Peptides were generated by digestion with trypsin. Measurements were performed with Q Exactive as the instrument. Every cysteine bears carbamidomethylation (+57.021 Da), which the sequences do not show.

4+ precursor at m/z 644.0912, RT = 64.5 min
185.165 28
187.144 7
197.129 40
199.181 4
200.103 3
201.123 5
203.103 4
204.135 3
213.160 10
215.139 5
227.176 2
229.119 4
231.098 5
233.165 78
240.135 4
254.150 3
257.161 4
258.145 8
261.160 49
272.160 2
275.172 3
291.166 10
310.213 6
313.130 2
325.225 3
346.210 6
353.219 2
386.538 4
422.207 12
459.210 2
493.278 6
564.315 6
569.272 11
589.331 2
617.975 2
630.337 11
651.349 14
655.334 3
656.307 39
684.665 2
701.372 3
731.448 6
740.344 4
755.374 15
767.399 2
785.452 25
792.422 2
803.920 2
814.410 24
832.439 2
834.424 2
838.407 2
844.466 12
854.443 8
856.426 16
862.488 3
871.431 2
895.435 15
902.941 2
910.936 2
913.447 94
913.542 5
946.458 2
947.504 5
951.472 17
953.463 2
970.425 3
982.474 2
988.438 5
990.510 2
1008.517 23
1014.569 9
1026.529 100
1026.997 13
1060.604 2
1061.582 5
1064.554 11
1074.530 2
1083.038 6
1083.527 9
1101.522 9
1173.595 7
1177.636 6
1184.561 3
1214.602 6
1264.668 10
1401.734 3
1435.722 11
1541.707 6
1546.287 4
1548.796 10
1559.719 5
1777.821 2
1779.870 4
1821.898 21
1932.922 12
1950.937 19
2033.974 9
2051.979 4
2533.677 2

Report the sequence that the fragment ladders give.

For precursor m/z 644.0912 and charge 4+: neutral mass 2572.336 Da.

Reading the y ions from the C-terminus, with water plus a proton (19.018) as the start:
y2 275.172: +256.154 = maybe K + Q; order not shown
y3 346.210: +71.038 = A
y4 493.278: +147.068 = F
y5 564.315: +71.037 = A
y6 651.349: +87.034 = S
y7 814.410: +163.061 = Y
y8 951.472: +137.062 = H
y9 1064.554: +113.082 = L/I
y10 1177.636: +113.082 = L/I
y11 1264.668: +87.032 = S
y12 1401.734: +137.066 = H
y13 1548.796: +147.062 = F
y(n) 1821.898: +273.102 = maybe C(+57.02) + L/I, or S + W; order not shown
y(n) 1950.937: +129.039 = E
y(n) 2051.979: +101.042 = T
MH+ - last y ion: 521.36 = a gap (residues unknown)

From the N-terminus, the b series, with one proton (1.007) as its origin:
b2 213.160: +212.153 = maybe L/I + V; order not shown
b3 310.213: +97.053 = P

Between the cleavages of b 310.213 and y 2051.979, by the precursor mass: 212.16 = maybe L/I + V; order not shown

What the steps support is [212.153]P[212.16]TE[273.102]FHSLLHYSAFA[256.154]; they leave the rest open. Mass does not tell L from I, so L stands for either.

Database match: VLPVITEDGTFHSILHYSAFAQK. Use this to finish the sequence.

212.153: VL, 212.152 by calculation
212.16: VI, 212.152 by calculation
273.102: DGT, 273.096 by calculation
256.154: QK, 256.154 by calculation
Calculated mass 2572.333 Da; observed 2572.336 Da.

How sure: 99%
Ion assignments: 185.165 a2; 213.160 b2; 257.161 y2-H2O; 258.145 y2-NH3; 275.172 y2; 310.213 b3; 346.210 y3; 459.210 internal ITED; 493.278 y4; 564.315 y5; 651.349 y6; 655.334 internal PVITED; 684.665 y18+++; 701.372 y12++; 814.410 y7; 902.941 y16-NH3++; 951.472 y8; 1064.554 y9; 1074.530 y19-NH3++; 1083.038 y19++; 1177.636 y10; 1264.668 y11; 1401.734 y12; 1548.796 y13; 1821.898 y16; 1932.922 y17-H2O; 1950.937 y17; 2033.974 y18-H2O; 2051.979 y18